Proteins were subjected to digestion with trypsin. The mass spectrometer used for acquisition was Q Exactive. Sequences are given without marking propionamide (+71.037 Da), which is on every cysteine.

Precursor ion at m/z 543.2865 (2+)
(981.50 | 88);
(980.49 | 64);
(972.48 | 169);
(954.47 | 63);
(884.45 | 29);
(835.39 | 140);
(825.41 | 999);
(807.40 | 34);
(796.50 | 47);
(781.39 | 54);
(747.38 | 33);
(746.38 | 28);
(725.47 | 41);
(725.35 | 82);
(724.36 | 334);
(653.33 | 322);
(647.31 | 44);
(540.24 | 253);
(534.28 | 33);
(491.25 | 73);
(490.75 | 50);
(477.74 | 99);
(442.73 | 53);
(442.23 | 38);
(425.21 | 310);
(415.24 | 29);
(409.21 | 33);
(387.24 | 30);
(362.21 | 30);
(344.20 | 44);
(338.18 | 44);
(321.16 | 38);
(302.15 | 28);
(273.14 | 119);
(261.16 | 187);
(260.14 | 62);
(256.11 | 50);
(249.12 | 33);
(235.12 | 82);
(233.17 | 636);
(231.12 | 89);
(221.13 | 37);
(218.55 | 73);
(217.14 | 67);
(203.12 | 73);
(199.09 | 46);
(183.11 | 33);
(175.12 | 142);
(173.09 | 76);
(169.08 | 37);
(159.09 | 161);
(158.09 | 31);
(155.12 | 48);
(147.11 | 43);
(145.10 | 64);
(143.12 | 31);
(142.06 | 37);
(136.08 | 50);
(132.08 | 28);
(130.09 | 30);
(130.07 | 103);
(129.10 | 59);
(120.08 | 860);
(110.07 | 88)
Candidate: LFTALDSYR
Chance of being right: 99%
Molecular formula: C50H76N12O15; Precursor error: +2.9 ppm; Intensity explained: 68%; Bond coverage: 8 of 8; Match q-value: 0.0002; Neutral mass: 1084.558 Da
Peak identities: [(175.12, "y1"), (338.18, "y2"), (425.21, "y3"), (540.24, "y4"), (653.33, "y5"), (724.36, "y6"), (825.41, "y7"), (972.48, "y8"), (261.16, "b2"), (362.21, "b3"), (158.09, "y1-NH3"), (321.16, "y2-NH3"), (807.40, "y7-H2O"), (954.47, "y8-H2O"), (477.74, "y8-H2O 2+"), (344.20, "b3-H2O"), (415.24, "b4-H2O"), (233.17, "a2"), (534.28, "precursor-H2O 2+"), (145.10, "int TA-CO"), (173.09, "int TA"), (221.13, "int FT-CO"), (249.12, "int FT"), (120.08, "imm F"), (136.08, "imm Y")]
Likely co-fragmented peptide: NWVMIPHVTHFDK, 3+, precursor 541.94. Ions: y1 147.11, y3 409.21, y5 647.31, y6 746.38, y8 980.49